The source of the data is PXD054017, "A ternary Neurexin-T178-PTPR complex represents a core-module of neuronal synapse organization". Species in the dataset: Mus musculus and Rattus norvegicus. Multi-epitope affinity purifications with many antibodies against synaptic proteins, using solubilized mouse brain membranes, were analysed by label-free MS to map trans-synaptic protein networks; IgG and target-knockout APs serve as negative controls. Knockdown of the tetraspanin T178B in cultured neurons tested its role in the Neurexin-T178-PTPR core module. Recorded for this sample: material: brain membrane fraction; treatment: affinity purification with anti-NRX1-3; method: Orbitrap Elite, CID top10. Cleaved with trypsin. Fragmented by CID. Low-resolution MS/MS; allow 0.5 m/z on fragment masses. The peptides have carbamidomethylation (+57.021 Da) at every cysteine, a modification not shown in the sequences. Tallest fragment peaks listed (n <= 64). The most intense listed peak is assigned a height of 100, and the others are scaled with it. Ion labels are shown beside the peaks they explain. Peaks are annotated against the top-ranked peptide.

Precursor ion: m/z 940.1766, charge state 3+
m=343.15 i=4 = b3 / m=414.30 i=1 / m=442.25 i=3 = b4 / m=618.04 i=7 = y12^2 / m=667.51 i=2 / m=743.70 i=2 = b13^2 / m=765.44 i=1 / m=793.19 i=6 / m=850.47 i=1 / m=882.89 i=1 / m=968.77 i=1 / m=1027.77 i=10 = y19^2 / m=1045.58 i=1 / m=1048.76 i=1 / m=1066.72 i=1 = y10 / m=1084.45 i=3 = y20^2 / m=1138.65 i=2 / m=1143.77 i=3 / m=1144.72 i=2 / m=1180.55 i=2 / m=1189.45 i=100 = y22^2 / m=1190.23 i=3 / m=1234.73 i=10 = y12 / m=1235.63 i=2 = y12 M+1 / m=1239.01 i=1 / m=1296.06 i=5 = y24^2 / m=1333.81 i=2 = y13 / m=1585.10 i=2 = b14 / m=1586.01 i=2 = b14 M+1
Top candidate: DINVPLLPMEHLIVPADTSMTLTGLK
How sure: 0.90
Chemical formula: C126H212N30O38S2 | Calculated monoisotopic mass: 2817.5020 Da | Backbone bonds with an ion: 8 of 25 | Neutral mass: 2817.508 Da